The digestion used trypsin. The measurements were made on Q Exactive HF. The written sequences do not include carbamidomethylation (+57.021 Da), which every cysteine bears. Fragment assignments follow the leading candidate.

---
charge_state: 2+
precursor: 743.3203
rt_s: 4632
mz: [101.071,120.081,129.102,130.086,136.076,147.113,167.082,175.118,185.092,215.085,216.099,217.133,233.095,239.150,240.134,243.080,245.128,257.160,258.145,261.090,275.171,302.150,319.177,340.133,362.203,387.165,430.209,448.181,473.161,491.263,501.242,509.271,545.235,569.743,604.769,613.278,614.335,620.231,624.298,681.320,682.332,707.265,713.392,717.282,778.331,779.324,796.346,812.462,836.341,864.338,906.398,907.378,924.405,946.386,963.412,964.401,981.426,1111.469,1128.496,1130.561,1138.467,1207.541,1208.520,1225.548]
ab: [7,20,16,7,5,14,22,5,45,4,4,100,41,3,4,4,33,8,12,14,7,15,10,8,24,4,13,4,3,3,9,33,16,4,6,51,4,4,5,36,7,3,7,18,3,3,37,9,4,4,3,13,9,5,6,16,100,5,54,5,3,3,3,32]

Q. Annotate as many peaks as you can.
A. [(147.113, "y1 +K"), (275.171, "y2 +Q"), (362.203, "y3 +S"), (509.271, "y4 +F"), (624.298, "y5 +D"), (681.320, "y6 +G"), (796.346, "y7 +D"), (924.405, "y8 +Q"), (981.426, "y9 +G"), (1128.496, "y10 +F"), (1225.548, "y11 +P"), (613.278, "y11^2+"), (261.090, "b2 +EM"), (129.102, "y1-H2O"), (130.086, "y1-NH3"), (257.160, "y2-H2O"), (258.145, "y2-NH3"), (491.263, "y4-H2O"), (778.331, "y7-H2O"), (779.324, "y7-NH3"), (906.398, "y8-H2O"), (907.378, "y8-NH3"), (963.412, "y9-H2O"), (964.401, "y9-NH3"), (1111.469, "y10-NH3"), (1207.541, "y11-H2O"), (1208.520, "y11-NH3"), (604.769, "y11-NH3^2+"), (243.080, "b2-H2O"), (340.133, "b3-H2O"), (233.095, "a2"), (216.099, "internal SQ"), (217.133, "internal PF-CO"), (245.128, "internal PF"), (302.150, "internal PFG"), (430.209, "internal PFGQ"), (448.181, "internal FGQD"), (545.235, "internal PFGQD"), (101.071, "Imm-Q"), (120.081, "Imm-F")]

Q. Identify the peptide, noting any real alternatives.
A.
- EMPFGQDGDFSQK - 99%

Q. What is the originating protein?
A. Methionine--tRNA ligase (metG, A0ABN0BCT8), residues 331 to 343.

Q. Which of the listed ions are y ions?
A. y1, y2, y3, y4, y5, y6, y7, y8, y9, y10 and y11.

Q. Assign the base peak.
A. m/z 981.426 is y9: the last 9 residues (GQDGDFSQK), charge 1+.

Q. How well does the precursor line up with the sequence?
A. Theoretical m/z 743.3194; mass error +1.2 ppm.